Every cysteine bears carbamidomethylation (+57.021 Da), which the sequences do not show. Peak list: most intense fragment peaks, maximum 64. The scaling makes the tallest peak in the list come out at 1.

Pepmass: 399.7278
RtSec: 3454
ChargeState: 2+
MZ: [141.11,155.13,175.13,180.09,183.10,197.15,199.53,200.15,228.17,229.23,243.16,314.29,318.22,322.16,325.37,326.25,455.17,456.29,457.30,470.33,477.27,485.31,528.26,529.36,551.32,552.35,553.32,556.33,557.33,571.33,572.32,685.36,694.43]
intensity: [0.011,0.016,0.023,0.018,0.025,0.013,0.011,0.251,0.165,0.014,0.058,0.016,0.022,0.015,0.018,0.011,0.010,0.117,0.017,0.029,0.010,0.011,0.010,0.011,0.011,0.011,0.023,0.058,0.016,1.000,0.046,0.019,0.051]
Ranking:
* NIDIPAR, 0.65
* NIDLPAR, 0.25
Peaks accounted for, assuming the first: 175.13 y1+; 200.15 a2+; 228.17 b2+; 456.29 y4+ or b4+; 571.33 y5+; 572.32 y5+ isotope

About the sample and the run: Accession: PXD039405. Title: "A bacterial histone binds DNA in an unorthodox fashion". Recorded for this sample: organism: Bdellovibrio bacteriovorus; material: cells; extract: sucrose gradient top fraction (soluble cytosolic proteins); method: LTQ Orbitrap Velos, CID, 120 min stepped gradient. Digestion of the proteins employed trypsin. MS2 fragmentation method: CID. The fragment scans are low resolution (about ±0.5 m/z).